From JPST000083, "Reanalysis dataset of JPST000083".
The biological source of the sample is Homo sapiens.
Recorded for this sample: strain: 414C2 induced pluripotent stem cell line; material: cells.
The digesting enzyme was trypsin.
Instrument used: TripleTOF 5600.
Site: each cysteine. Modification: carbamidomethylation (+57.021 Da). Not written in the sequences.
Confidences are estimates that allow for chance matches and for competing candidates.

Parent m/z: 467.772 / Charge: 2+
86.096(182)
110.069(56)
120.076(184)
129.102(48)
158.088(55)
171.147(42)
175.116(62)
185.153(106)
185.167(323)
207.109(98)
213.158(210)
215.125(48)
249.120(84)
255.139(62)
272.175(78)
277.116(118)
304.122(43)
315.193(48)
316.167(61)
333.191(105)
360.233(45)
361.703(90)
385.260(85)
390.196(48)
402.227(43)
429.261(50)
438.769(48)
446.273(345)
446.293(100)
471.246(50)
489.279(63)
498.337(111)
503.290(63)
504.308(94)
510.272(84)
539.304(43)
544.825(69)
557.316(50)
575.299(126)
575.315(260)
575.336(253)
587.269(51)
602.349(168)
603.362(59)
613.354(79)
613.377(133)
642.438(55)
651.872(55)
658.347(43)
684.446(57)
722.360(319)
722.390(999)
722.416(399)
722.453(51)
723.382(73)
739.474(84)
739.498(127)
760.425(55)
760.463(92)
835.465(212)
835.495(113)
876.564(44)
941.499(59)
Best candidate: VLFELTGR
Match confidence: firm
Mods: none; Monoisotopic mass: 933.5284 Da; Explained intensity: 43%; Cleavages seen: 6 of 7; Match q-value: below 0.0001; From protein: AP-1 complex subunit mu-2 (AP1M2, Q9Y6Q5); Protein positions: 218-225; Order not shown by the fragments: T6-G7
Peak labels:
mz,ion
86.096,L/I immonium
175.116,y1
185.167,a2
213.158,b2
215.125,y4-NH3++
316.167,y3-NH3
333.191,y3
360.233,b3
446.273,y4
489.279,b4
503.290,LFEL internal
575.315,y5
602.349,b5
722.390,y6
760.425,b7
835.465,y7